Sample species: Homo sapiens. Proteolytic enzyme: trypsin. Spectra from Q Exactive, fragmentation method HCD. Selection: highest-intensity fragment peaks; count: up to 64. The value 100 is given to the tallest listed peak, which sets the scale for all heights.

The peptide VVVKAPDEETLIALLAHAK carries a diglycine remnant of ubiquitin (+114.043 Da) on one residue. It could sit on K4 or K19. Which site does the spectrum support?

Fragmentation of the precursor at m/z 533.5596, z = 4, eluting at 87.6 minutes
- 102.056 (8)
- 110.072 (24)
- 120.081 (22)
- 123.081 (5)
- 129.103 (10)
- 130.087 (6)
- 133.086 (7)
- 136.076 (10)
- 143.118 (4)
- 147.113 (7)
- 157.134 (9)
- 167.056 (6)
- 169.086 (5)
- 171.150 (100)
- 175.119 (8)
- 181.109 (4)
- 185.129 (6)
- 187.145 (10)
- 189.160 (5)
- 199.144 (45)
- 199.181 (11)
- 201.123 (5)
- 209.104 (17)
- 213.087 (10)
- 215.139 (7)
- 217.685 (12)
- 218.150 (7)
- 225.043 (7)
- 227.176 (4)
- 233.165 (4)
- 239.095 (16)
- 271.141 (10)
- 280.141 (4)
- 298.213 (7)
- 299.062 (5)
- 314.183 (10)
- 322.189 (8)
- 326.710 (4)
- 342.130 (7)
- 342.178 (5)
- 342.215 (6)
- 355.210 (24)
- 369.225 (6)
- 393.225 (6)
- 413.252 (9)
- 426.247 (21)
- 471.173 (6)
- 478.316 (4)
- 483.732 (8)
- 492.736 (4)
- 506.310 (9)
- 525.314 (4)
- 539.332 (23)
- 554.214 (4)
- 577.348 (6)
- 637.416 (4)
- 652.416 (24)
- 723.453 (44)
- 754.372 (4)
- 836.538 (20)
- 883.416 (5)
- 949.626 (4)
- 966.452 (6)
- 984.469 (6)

The modification resides on K4; written in full, VVVK(+114.04)APDEETLIALLAHAK. Ion evidence (y(5) at 539.332, y(6) at 652.416 and y(7) at 723.453) fits K4, not K19.

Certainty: near certain
Peak assignments: 102.056 is imm(E) | 110.072 is imm(H) | 129.103 is y(1)-H2O | 130.087 is y(1)-NH3 | 147.113 is y(1) | 157.134 is int(IA-CO) | 171.150 is a(2) | 181.109 is int(AH-CO) | 185.129 is int(IA) | 187.145 is int(TL-CO) | 199.144 is b(2) | 199.181 is int(LI-CO) | 201.123 is y(2)-NH3 | 209.104 is int(AH) | 213.087 is int(PD) | 215.139 is int(TL) | 218.150 is y(2) | 227.176 is int(LI) | 280.141 is int(AHA) | 298.213 is b(3) | 314.183 is int(K(+114.04)A) | 322.189 is int(LAH) | 326.710 is y(6)^2 | 342.130 is int(PDE) | 342.215 is int(VK(+114.04)) | 355.210 is y(3) | 393.225 is int(LAHA) | 413.252 is int(VK(+114.04)A) | 426.247 is y(4) | 471.173 is int(PDEE) | 539.332 is y(5) | 652.416 is y(6) | 723.453 is y(7) | 836.538 is y(8) | 949.626 is y(9)